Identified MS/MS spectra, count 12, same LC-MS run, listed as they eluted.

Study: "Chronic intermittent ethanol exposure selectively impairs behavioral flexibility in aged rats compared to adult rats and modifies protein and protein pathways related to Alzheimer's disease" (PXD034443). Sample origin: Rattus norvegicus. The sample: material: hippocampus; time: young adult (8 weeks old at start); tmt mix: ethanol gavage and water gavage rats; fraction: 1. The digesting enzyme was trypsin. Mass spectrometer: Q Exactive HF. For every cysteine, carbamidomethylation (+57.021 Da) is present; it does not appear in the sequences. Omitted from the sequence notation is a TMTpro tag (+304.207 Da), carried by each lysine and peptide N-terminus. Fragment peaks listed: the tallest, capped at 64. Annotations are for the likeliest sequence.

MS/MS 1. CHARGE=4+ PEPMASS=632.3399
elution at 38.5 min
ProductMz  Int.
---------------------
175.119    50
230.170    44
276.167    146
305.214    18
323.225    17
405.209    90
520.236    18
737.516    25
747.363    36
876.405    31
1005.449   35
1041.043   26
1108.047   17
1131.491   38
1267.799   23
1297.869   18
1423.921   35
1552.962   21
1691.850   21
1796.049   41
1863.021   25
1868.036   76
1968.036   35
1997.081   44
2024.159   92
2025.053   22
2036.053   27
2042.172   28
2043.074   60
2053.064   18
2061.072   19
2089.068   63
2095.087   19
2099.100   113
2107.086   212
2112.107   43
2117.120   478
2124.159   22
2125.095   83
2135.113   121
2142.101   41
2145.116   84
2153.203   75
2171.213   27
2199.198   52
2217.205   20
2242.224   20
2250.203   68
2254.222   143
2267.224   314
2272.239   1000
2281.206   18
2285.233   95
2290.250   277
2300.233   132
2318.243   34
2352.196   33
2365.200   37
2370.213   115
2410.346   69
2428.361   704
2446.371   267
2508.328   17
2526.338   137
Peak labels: 276.167 y(2) | 2526.338 precursor | 2024.159 b(10)-H3PO4 | 405.209 y(3) | 2153.203 b(11)-H3PO4 | 175.119 y(1) | 1796.049 b(8)-H3PO4 | 1131.491 y(10)-H3PO4 | 747.363 y(6) | 1423.921 b(5)-H3PO4 | 1005.449 y(8) | 876.405 y(7) | 737.516 b(1) | 1552.962 b(6)-H3PO4 | 1691.850 y(12)-H3PO4 | 1297.869 b(3) | 305.214 tag ion | 520.236 y(4)
Call: KQKGS(ph)EENLDETR 99%
Modifications: phosphorylation on S5 | Formula: C85[13C]21H180N23[15N]6O38P | Monoisotopic mass: 2525.3308 Da | Error: -0.1 ppm | Species: Rattus norvegicus

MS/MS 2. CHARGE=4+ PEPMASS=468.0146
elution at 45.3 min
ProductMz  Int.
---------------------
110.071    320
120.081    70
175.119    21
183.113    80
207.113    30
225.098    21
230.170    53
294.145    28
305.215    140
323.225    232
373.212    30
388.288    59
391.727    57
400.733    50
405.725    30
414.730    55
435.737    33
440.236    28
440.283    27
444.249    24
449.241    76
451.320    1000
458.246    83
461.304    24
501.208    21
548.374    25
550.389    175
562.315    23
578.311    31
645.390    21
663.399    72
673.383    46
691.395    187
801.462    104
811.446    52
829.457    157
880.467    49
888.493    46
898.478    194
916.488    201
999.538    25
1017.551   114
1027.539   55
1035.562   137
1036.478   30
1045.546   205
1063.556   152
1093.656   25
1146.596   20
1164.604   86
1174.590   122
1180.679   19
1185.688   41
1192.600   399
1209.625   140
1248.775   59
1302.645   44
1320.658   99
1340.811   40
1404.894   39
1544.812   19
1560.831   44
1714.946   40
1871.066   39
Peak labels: 451.320 y(1) | 110.071 imm. H | 691.395 b(4) | 550.389 y(2) | 305.215 tag ion | 458.246 b(6)^2 | 449.241 b(6)-H2O^2 | 663.399 a(4) | 120.081 imm. F | 414.730 b(5)^2 | 673.383 b(4)-H2O | 578.311 b(3) | 405.725 b(5)-H2O^2 | 501.208 int(HSFE)
Call: ESGLHSFEQVK 99%
Modifications: only the fixed ones | Formula: C71[13C]14H135N17[15N]4O25 | Monoisotopic mass: 1868.0289 Da | Error: +0.2 ppm | Species: Rattus norvegicus

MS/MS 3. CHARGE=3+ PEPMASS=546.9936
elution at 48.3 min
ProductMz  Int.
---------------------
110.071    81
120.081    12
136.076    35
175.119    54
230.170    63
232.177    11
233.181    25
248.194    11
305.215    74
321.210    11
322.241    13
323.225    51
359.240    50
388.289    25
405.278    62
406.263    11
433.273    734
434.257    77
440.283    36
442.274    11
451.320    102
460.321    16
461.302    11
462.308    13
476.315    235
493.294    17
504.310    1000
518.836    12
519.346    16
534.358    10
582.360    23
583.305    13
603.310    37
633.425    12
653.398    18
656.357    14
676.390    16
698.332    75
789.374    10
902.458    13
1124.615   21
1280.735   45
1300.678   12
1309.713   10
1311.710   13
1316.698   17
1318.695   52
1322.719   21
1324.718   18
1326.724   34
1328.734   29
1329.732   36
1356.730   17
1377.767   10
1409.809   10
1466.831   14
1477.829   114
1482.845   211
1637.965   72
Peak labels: 305.215 tag ion | 175.119 y(1) | 359.240 y(3) | 1280.735 b(6) | 603.310 y(5) | 676.390 b(7)^2 | 902.458 y(8) | 518.836 b(4)^2 | 789.374 y(7)
Call: KIADEDALR 90%
Modifications: only the fixed ones | Formula: C59[13C]14H125N15[15N]4O22 | Monoisotopic mass: 1637.9598 Da | Error: -0.5 ppm | Species: Rattus norvegicus

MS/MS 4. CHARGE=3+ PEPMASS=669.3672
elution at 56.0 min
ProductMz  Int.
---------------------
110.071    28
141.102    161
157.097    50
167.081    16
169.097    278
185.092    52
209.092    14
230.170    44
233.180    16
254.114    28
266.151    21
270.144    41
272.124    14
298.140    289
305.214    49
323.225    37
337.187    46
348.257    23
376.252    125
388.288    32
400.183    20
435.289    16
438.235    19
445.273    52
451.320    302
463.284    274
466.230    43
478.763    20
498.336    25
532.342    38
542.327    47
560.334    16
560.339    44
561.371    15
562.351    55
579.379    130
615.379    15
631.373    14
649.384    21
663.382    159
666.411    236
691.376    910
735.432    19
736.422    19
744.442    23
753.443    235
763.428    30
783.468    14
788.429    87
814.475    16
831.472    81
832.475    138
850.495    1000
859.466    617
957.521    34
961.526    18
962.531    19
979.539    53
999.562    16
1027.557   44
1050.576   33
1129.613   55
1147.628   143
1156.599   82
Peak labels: 850.495 y(5) | 691.376 b(4) | 859.466 b(6) | 451.320 y(1) | 298.140 int(PAE) | 169.097 int(PA) | 463.284 b(2) | 666.411 y(3) | 753.443 y(4) | 141.102 int(PA-CO) | 663.382 a(4) | 1147.628 y(8) | 579.379 y(2) | 376.252 b(1) | 788.429 b(5) | 1156.599 b(9) | 831.472 a(6) | 562.351 y(2)-NH3 | 1129.613 y(8)-H2O | 979.539 y(6) | 445.273 b(2)-H2O | 185.092 int(SP) | 157.097 int(SP-CO) | 305.214 tag ion | 542.327 b(3)-H2O | 337.187 int(PAPA) | 1027.557 b(8) | 466.230 int(PAPAE) | 532.342 a(3) | 1050.576 y(7) | 254.114 int(PSS-H2O) | 348.257 a(1) | 649.384 y(3)-NH3 | 266.151 int(PAP) | 400.183 int(PSSQ) | 962.531 y(6)-H2O 13C | 735.432 y(4)-H2O | 736.422 y(4)-NH3 | 961.526 y(6)-H2O | 167.081 int(SP-H2O) | 560.334 b(3) | 435.289 a(2) | 999.562 a(8) | 561.371 y(2)-H2O | 272.124 int(PSS)
Call: ASPMPAPAEPSSQK 99%
Modifications: only the fixed ones | Formula: C75[13C]14H146N18[15N]4O27S | Monoisotopic mass: 2005.0800 Da | Error: -0.1 ppm | Species: Rattus norvegicus

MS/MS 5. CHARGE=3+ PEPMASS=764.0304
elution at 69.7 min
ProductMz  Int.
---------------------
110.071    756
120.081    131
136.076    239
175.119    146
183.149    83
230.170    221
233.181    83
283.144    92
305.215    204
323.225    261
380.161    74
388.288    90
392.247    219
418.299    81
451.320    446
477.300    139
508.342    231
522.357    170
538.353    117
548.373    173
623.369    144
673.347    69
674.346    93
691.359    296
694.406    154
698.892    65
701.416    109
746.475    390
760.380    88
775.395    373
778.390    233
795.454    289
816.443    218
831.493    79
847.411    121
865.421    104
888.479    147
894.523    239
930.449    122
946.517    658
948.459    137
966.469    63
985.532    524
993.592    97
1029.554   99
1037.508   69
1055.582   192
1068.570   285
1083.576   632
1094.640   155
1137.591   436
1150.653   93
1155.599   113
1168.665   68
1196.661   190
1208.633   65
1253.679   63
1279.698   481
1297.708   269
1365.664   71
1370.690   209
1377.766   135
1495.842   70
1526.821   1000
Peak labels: 985.532 y(8) | 775.395 y(6) | 691.359 b(4) | 1068.570 y(9)-H3PO4 | 778.390 b(5) | 392.247 b(1) | 305.215 tag ion | 888.479 y(7) | 175.119 y(1) | 948.459 b(7)-H2O | 847.411 b(6)-H2O | 1155.599 y(10)-H3PO4 | 865.421 b(6) | 674.346 y(5) | 760.380 b(5)-H2O | 673.347 b(4)-H2O | 1037.508 b(8) | 966.469 b(7)
Call: SPSDSSTAST(ph)PITEQIER 90%; alternatively SPSDSSTAS(ph)TPITEQIER 10%
Modifications: phosphorylation on T10 | Formula: C85[13C]7H154N23[15N]2O40P | Monoisotopic mass: 2289.0698 Da | Error: -0.2 ppm | Species: Rattus norvegicus

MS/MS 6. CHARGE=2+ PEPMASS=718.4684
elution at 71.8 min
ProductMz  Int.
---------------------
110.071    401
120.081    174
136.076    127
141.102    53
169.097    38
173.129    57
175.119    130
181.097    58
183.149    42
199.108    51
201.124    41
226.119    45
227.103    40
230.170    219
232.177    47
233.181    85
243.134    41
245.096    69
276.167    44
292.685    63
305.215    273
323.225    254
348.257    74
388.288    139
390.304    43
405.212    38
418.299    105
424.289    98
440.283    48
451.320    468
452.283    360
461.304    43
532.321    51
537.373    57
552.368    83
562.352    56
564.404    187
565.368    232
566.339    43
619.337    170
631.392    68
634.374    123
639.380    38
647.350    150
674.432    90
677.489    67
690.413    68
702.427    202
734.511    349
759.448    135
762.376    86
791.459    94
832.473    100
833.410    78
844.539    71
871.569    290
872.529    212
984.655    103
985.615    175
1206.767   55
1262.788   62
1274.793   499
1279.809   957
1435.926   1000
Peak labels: 1435.926 precursor | 451.320 y(1) | 110.071 imm. H | 452.283 b(1) | 734.511 y(4) | 871.569 y(5) | 305.215 tag ion | 565.368 b(2) | 872.529 b(5) | 702.427 b(3) | 564.404 y(2) | 985.615 b(6) | 120.081 imm. F | 759.448 b(4) | 984.655 y(6) | 424.289 a(1) | 674.432 a(3) | 844.539 a(5) | 677.489 y(3) | 537.373 a(2)
Call: FIHGLIK 99%
Modifications: only the fixed ones | Formula: C57[13C]14H116N12[15N]4O14 | Monoisotopic mass: 1434.9208 Da | Error: +1.0 ppm | Species: Rattus norvegicus

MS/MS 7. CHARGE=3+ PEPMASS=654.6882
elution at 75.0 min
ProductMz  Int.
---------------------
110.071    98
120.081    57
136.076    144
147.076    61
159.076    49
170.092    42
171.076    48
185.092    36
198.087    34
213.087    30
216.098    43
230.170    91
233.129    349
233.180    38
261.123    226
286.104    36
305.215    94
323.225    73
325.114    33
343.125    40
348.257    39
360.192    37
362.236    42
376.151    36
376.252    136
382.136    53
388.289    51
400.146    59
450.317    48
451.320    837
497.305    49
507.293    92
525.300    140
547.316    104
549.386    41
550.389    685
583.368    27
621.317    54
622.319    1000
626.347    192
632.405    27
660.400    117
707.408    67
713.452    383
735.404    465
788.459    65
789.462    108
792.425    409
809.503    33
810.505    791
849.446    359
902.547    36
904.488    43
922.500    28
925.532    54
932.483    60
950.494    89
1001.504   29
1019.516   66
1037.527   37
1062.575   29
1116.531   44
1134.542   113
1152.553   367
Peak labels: 622.319 b(3) | 451.320 y(1) | 810.505 y(4) | 550.389 y(2) | 735.404 b(4) | 792.425 b(5) | 713.452 y(3) | 1152.553 b(9) | 849.446 b(6) | 233.129 int(PY-CO) | 261.123 int(PY) | 136.076 imm. Y | 376.252 b(1) | 1134.542 b(9)-H2O | 305.215 tag ion | 507.293 b(2) | 950.494 b(7) | 707.408 a(4) | 1019.516 b(8)-H2O | 932.483 b(7)-H2O | 925.532 y(5) | 159.076 int(GT) | 216.098 int(GGT) | 348.257 a(1) | 360.192 int(PYV) | 1037.527 b(8) | 185.092 int(DP-CO) | 376.151 int(DPY) | 198.087 int(GGT-H2O) | 213.087 int(DP) | 922.500 a(7)
Call: AMDIGGTSDPYVK 99%
Modifications: only the fixed ones | Formula: C74[13C]14H142N16[15N]4O27S | Monoisotopic mass: 1961.0425 Da | Error: +0.1 ppm | Species: Rattus norvegicus

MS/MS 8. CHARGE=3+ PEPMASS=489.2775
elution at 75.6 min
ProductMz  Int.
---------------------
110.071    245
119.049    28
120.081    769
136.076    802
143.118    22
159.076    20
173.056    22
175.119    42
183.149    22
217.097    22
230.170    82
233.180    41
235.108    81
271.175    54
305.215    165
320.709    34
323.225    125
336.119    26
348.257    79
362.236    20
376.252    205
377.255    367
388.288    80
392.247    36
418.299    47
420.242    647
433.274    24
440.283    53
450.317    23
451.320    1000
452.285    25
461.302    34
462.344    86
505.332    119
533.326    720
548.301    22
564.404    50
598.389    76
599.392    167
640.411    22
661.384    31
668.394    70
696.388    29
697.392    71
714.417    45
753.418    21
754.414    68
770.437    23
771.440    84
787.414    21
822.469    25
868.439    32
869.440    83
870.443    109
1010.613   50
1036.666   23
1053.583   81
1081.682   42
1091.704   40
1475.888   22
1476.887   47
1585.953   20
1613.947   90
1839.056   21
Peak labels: 451.320 y(1) | 136.076 imm. Y | 120.081 imm. F | 533.326 b(2) | 420.242 b(1) | 305.215 tag ion | 505.332 a(2) | 598.389 y(2) | 668.394 a(3) | 392.247 a(1) | 868.439 b(5) | 696.388 b(3) | 336.119 int(YGD) | 770.437 y(4) | 173.056 int(GD) | 753.418 b(4)
Call: DLYGDFK 99%
Modifications: only the fixed ones | Formula: C56[13C]14H106N10[15N]4O19 | Monoisotopic mass: 1464.8110 Da | Error: -0.2 ppm | Species: Rattus norvegicus

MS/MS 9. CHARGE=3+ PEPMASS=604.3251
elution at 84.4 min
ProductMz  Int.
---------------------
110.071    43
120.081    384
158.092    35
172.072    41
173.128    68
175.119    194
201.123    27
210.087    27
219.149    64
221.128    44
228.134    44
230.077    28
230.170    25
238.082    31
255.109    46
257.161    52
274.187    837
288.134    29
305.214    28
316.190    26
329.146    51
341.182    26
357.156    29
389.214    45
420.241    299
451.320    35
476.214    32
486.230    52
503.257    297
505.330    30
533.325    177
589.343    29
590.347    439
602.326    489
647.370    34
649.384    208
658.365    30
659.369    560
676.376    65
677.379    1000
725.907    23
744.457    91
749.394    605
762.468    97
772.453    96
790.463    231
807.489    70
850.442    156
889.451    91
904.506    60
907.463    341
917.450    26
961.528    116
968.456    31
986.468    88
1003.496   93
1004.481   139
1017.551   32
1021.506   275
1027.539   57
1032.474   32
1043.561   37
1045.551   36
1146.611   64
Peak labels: 677.379 b(4) | 274.187 y(2) | 749.394 y(6) | 659.369 b(4)-H2O | 602.326 y(5) | 590.347 b(3) | 120.081 imm. F | 907.463 y(8) | 420.241 b(1) | 503.257 y(4) | 1021.506 y(9) | 790.463 b(5) | 649.384 a(4) | 175.119 y(1) | 533.325 b(2) | 850.442 y(7) | 1004.481 y(9)-NH3 | 961.528 b(7) | 762.468 a(5) | 772.453 b(5)-H2O | 1003.496 y(9)-H2O | 889.451 y(8)-H2O | 173.128 int(SL-CO) | 904.506 b(6) | 486.230 y(4)-NH3 | 257.161 y(2)-NH3 | 329.146 int(VND) | 389.214 y(3) | 228.134 int(LN) | 172.072 int(NG) | 1045.551 b(8)-NH3 | 158.092 y(1)-NH3 | 476.214 int(FVND) | 505.330 a(2) | 230.077 int(ND) | 305.214 tag ion | 201.123 int(SL)
Call: DLGSLNGTFVNDVR 99%
Modifications: only the fixed ones | Formula: C72[13C]7H128N20[15N]2O26 | Monoisotopic mass: 1809.9546 Da | Error: -0.6 ppm

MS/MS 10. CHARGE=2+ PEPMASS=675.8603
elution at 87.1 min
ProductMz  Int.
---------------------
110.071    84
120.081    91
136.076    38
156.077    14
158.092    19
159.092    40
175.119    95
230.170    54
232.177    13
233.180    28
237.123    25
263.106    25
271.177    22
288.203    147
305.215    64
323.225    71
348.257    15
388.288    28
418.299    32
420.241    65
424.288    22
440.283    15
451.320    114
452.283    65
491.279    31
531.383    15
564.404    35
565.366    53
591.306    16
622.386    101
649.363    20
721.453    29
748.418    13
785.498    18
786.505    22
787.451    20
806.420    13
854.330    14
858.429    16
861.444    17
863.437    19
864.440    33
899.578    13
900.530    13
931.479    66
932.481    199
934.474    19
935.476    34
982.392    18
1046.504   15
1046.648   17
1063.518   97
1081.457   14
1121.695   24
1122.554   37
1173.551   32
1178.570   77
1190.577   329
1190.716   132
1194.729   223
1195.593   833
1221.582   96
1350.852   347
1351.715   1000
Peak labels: 288.203 y(2) | 1063.518 b(6) | 175.119 y(1) | 931.479 y(7) | 420.241 b(1) | 305.215 tag ion | 159.092 imm. W | 491.279 b(2) | 271.177 y(2)-NH3 | 649.363 a(3) | 863.437 b(4) | 158.092 y(1)-NH3 | 934.474 b(5)
Call: DAWWAEIR 90%
Modifications: only the fixed ones | Formula: C57[13C]7H92N14[15N]2O16 | Monoisotopic mass: 1349.7053 Da | Error: +0.6 ppm | Species: Rattus norvegicus

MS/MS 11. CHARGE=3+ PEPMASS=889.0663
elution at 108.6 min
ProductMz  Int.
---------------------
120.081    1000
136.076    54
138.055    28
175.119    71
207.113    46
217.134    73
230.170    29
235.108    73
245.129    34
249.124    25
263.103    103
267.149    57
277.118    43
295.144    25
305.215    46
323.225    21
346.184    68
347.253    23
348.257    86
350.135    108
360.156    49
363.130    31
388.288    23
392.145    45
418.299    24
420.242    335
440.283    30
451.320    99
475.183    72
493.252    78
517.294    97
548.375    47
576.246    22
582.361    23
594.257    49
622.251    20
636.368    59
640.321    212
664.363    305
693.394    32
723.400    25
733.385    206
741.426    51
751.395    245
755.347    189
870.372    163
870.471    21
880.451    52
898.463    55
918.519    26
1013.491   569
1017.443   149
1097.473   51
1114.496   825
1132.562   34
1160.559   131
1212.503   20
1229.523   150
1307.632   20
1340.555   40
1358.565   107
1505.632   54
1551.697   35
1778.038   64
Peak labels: 120.081 imm. F | 1114.496 y(9) | 1013.491 b(6) | 420.242 b(1) | 664.363 b(3) | 751.395 b(4) | 640.321 y(5) | 733.385 b(4)-H2O | 755.347 y(6) | 870.372 y(7) | 1229.523 y(10) | 1017.443 y(8) | 1160.559 b(7) | 350.135 int(SFD) | 1358.565 y(11) | 263.103 int(FD) | 517.294 b(2) | 493.252 y(4) | 235.108 int(FS) | 217.134 int(PF-CO) | 475.183 int(DPFD) | 175.119 y(1) | 346.184 y(3) | 636.368 a(3) | 267.149 int(FF-CO) | 898.463 b(5) | 1505.632 y(12) | 880.451 b(5)-H2O | 1097.473 y(9)-NH3 | 360.156 int(DPF) | 594.257 int(PFSFD) | 305.215 tag ion | 207.113 int(FS-CO) | 392.145 int(FED) | 277.118 int(FE) | 1340.555 y(11)-H2O | 1551.697 b(10) | 1132.562 a(7) | 245.129 int(PF) | 249.124 int(FE-CO) | 723.400 a(4) | 295.144 int(FF) | 870.471 a(5) | 1212.503 y(10)-NH3 | 622.251 int(PFDDF) | 1307.632 b(8)
Call: DPFSFDFFEDPFDDFFGNR 99%
Modifications: only the fixed ones | Formula: C121[13C]7H162N24[15N]2O37 | Monoisotopic mass: 2664.1770 Da | Error: +0.0 ppm

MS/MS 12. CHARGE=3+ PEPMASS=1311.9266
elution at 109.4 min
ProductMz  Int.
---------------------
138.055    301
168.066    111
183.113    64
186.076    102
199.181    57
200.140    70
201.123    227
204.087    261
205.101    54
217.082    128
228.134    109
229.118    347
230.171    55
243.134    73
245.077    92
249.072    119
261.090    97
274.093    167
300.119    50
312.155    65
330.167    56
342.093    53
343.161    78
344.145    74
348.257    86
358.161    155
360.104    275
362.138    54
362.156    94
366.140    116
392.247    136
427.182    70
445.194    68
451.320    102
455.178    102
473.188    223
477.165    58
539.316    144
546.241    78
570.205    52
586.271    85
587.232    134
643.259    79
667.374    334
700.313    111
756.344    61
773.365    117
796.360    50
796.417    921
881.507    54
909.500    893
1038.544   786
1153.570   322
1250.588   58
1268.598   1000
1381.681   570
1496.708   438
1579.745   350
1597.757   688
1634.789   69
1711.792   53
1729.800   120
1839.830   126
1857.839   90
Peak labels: 1268.598 b(8) | 796.417 b(4) | 909.500 b(5) | 1038.544 b(6) | 1597.757 b(11) | 1381.681 b(9) | 1496.708 b(10) | 1579.745 b(11)-H2O | 229.118 int(DL) | 667.374 b(3) | 1153.570 b(7) | 360.104 int(EDD) | 201.123 int(DL-CO) | 473.188 int(LEDD) | 358.161 int(LED) | 539.316 b(2) | 392.247 b(1) | 217.082 int(DT) | 1839.830 b(13)-H2O | 249.072 y(2) | 228.134 int(IN) | 261.090 int(ME) | 362.156 y(3) | 245.077 int(ED) | 1857.839 b(13) | 343.161 int(DIN) | 344.145 y(3)-H2O | 243.134 int(EL) | 200.140 int(IN-CO) | 445.194 int(DLDT) | 312.155 int(LDT-H2O) | 477.165 int(DTME) | 1250.588 b(8)-H2O | 330.167 int(LDT) | 881.507 a(5) | 362.138 int(TME) | 342.093 int(EDD-H2O)
Call: SFQELEDDLDTMELEDIDTTDINLDEDILDD 90%
Modifications: only the fixed ones | Formula: C159[13C]7H258N34[15N]2O71S | Monoisotopic mass: 3932.7581 Da | Error: -0.0 ppm